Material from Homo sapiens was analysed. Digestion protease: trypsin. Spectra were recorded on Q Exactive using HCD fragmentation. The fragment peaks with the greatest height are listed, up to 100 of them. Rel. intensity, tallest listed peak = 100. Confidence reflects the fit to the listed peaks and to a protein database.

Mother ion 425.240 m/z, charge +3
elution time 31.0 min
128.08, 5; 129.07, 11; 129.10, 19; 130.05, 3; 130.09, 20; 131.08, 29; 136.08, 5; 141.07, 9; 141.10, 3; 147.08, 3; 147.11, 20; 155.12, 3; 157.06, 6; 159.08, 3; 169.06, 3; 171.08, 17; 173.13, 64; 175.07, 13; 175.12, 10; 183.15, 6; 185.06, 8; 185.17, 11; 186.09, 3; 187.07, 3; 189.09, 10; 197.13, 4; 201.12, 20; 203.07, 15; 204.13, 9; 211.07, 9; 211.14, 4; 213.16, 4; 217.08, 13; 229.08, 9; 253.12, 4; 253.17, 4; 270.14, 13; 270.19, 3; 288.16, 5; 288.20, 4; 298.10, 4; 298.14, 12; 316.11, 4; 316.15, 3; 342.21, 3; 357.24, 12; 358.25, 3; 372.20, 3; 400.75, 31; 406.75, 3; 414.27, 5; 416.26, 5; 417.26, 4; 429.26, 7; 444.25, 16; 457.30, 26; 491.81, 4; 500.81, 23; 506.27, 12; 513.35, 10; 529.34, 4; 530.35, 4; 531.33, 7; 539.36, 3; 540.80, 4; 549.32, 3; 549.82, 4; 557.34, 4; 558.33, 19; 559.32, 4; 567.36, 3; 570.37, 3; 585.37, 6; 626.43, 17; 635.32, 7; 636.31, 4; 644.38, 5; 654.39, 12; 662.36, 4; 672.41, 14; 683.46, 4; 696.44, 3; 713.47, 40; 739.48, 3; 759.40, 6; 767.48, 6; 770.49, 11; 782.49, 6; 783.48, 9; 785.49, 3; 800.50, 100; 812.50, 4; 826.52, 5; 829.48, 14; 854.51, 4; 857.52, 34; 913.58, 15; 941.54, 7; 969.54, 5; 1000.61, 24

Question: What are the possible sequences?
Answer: (cam)-TDSLSSLRPIK (high)

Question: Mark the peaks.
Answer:
129.10,y1-H2O
130.09,y1-NH3
131.08,a1
147.08,internal-SS-CO
147.11,y1
157.06,internal-SS-H2O
159.08,b1
173.13,internal-SL-CO
175.07,internal-SS
183.15,internal-PI-CO
185.06,internal-DS-H2O
201.12,internal-SL
203.07,internal-DS
211.14,internal-PI
270.14,internal-SLS-H2O
270.19,internal-LR
288.16,internal-SLS
298.14,internal-DSL-H2O
316.15,internal-DSL
400.75,y7++
444.25,internal-SSLR
457.30,y8++
491.81,y9-H2O++
500.81,y9++
513.35,y4
549.32,y10-H2O++
549.82,y10-H2O++ isotope
558.33,y10++
626.43,y5
696.44,y6-NH3
713.47,y6
782.49,y7-H2O
783.48,y7-NH3
800.50,y7
913.58,y8
1000.61,y9

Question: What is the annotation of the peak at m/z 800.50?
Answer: The peak at m/z 800.50 is the ion y7, which here means the last 7 residues (SSLRPIK), charge 1+.

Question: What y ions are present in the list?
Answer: y1, y4, y5, y6, y7, y8, y9 and y10.

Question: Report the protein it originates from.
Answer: Beta-crystallin B2 (CRYBB2, P43320), residues 91 to 101.

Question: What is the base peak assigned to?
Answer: m/z 800.50 is due to y7, that is, the last 7 residues (SSLRPIK), charge 1+.